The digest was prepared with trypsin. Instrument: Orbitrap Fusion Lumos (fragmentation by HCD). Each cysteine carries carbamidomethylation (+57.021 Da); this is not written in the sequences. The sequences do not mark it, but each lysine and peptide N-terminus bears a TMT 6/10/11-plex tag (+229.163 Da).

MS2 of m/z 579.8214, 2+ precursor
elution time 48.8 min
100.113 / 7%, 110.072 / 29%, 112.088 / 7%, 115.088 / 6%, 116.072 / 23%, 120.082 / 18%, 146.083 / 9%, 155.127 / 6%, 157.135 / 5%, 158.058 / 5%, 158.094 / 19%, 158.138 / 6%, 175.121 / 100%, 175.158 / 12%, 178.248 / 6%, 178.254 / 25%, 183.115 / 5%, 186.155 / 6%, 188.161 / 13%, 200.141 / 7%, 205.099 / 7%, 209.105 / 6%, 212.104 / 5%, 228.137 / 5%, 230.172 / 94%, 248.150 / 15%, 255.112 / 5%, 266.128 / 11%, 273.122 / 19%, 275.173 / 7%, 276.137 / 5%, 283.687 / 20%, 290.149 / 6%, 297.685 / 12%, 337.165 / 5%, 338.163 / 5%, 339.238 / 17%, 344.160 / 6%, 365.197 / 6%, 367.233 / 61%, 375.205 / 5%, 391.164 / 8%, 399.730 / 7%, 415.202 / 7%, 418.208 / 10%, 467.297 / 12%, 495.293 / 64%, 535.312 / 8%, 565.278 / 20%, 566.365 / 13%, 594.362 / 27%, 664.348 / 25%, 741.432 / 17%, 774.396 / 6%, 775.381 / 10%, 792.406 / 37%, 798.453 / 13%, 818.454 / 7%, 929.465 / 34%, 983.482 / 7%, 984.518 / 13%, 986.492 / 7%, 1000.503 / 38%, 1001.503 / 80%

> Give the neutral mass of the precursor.
Taking the proton mass 1.00728 off the m/z and then multiplying by 2 gives 1157.628 Da.

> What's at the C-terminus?
R = arginine.

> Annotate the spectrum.
110.072 is imm(H), 112.088 is imm(R-NH3), 120.082 is imm(F), 158.094 is y_1-NH3, 175.121 is y_1, 200.141 is int QV-CO, 205.099 is int FG, 228.137 is int QV, 230.172 is whole tag, 273.122 is y_2-NH3, 276.137 is int FGA, 290.149 is y_2, 339.238 is a_1, 344.160 is y_3-NH3, 367.233 is b_1, 375.205 is int QVF, 391.164 is int FGAD, 399.730 is b_5++, 418.208 is y_4, 467.297 is a_2, 495.293 is b_2, 565.278 is y_5, 566.365 is a_3, 594.362 is b_3, 664.348 is y_6, 741.432 is b_4, 774.396 is y_7-H2O, 775.381 is y_7-NH3, 792.406 is y_7, 798.453 is b_5, 984.518 is b_7

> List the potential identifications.
1) HQVFGADR 0.99

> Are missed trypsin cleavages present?
Count: 0.

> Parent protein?
Molybdopterin oxidoreductase (Dhaf_4699, B8FXU4), residues 108 to 115.